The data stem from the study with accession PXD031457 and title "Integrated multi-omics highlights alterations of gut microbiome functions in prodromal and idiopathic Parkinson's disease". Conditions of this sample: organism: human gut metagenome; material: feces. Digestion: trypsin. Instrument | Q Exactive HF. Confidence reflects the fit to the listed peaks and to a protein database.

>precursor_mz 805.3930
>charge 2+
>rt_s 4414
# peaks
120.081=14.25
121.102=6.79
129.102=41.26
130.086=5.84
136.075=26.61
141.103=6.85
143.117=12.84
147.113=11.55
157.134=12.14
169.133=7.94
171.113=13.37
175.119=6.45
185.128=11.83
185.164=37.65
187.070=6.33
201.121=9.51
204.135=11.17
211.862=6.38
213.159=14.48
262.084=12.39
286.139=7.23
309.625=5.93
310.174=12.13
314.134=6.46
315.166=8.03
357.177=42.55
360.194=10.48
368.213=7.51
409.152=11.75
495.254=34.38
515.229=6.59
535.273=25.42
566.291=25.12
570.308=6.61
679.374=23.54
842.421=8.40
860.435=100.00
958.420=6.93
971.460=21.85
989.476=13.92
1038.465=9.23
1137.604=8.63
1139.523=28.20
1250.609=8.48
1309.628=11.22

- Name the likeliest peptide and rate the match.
  VLM[+15.9949]NFEPLDTTEGK, probability 99%

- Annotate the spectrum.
  imm. F = 120.081, y1-H2O = 129.102, y1-NH3 = 130.086, y1 = 147.113, a2 = 185.164, internal-EG = 187.070, y2 = 204.135, b2 = 213.159, internal-M[+15.9949]N = 262.084, y3-H2O = 315.166, b3 = 360.194, internal-M[+15.9949]NF = 409.152, y5 = 535.273, y8-H2O = 842.421, y8 = 860.435, y9-H2O = 971.460, y9 = 989.476

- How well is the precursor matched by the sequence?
  Expected m/z 805.3925; deviation +0.6 ppm.

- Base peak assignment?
  What appears at m/z 860.435 is y8, namely the last 8 residues (PLDTTEGK), charge 1+.